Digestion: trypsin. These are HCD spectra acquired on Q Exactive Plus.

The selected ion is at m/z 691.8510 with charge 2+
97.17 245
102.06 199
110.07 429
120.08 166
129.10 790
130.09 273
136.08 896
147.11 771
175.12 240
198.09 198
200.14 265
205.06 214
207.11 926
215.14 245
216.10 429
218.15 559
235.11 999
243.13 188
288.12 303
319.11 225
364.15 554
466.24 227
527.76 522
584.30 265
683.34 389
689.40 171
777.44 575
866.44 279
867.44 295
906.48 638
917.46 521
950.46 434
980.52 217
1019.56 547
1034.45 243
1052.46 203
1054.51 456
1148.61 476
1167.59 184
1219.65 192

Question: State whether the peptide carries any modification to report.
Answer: Yes. To be listed: N-ethylmaleimide on C5.

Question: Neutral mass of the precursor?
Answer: 1381.687 Da, i.e. (m/z − 1.00728) × 2.

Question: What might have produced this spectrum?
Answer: NTLHC(nem)WATIAK
Conf.: 0.99

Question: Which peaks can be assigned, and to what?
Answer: 129.10 [y1-18], 147.11 [y1], 218.15 [y2], 527.76 [y8^2], 917.46 [y7], 1054.51 [y8], 110.07 [Imm-H], 216.10 [b2], 683.34 [prec-17^2], 130.09 [y1-17], 200.14 [y2-18], 584.30 [y9^2], 1034.45 [b8-18], 466.24 [b4], 1052.46 [b8], 198.09 [b2-18], 1167.59 [y9], 689.40 [y6]

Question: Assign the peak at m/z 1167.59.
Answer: Peak at m/z 1167.59, assigned y9: the last 9 residues (LHCWATIAK), charge 1+.

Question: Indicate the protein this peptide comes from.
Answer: ADP,ATP carrier protein (sesB, Q26365), residues 267 to 277.

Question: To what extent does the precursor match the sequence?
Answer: Calculated m/z: 691.8479; error: +4.5 ppm.